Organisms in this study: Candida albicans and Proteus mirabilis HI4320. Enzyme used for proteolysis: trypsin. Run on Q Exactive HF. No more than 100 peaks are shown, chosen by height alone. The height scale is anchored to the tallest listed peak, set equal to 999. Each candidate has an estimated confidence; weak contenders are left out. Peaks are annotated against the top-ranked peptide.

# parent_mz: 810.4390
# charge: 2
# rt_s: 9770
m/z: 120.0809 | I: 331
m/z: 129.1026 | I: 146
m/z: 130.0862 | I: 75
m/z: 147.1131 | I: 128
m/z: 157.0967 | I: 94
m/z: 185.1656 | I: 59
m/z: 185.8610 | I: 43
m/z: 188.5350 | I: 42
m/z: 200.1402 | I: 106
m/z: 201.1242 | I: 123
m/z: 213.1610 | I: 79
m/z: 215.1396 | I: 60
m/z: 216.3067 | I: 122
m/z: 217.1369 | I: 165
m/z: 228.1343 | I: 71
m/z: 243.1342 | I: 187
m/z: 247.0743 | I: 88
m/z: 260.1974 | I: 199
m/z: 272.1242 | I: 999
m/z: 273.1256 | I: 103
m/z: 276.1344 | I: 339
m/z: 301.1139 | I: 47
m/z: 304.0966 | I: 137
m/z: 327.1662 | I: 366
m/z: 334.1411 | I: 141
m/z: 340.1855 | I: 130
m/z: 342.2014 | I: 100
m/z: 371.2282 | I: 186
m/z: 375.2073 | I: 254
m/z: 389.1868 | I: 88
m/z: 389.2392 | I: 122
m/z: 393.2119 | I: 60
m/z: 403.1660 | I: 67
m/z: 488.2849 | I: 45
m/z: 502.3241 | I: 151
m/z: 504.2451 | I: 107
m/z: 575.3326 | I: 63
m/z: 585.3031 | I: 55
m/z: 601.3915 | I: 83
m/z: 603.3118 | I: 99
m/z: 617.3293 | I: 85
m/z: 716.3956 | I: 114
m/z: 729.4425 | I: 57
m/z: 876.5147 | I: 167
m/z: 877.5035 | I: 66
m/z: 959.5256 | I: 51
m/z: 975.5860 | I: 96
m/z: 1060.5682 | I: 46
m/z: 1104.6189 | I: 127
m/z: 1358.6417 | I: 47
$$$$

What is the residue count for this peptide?
Its length is 14 residues.

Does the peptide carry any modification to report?
No, there is none to report.

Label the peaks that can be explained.
120.0809 is immonium F, 129.1026 is a2, 130.0862 is y1-NH3, 147.1131 is y1, 157.0967 is b2, 185.1656 is VI-CO internal, 200.1402 is QV-CO internal, 213.1610 is VI internal, 215.1396 is IE-CO internal, 228.1343 is QV internal, 243.1342 is IE internal, 247.0743 is DM internal, 260.1974 is y2, 272.1242 is b3, 273.1256 is b3 isotope, 276.1344 is FQ internal, 304.0966 is GDM internal, 342.2014 is IEV internal, 371.2282 is y3-H2O, 389.2392 is y3, 403.1660 is b4, 488.2849 is FQVI internal, 502.3241 is y4, 504.2451 is EVFQ internal, 601.3915 is y5, 729.4425 is y6, 876.5147 is y7, 975.5860 is y8, 1104.6189 is y9

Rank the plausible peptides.
VGDMIEVFQVIEIK (confidence 0.99)

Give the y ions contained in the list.
y1, y2, y3, y4, y5, y6, y7, y8 and y9.

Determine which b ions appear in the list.
b2, b3 and b4.

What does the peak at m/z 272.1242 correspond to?
That's b3 at m/z 272.1242, in other words the first 3 residues (VGD), charge 1+.

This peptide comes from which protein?
Translation initiation factor IF-2 (infB, B4F2B9, Proteus mirabilis), residues 899 to 912.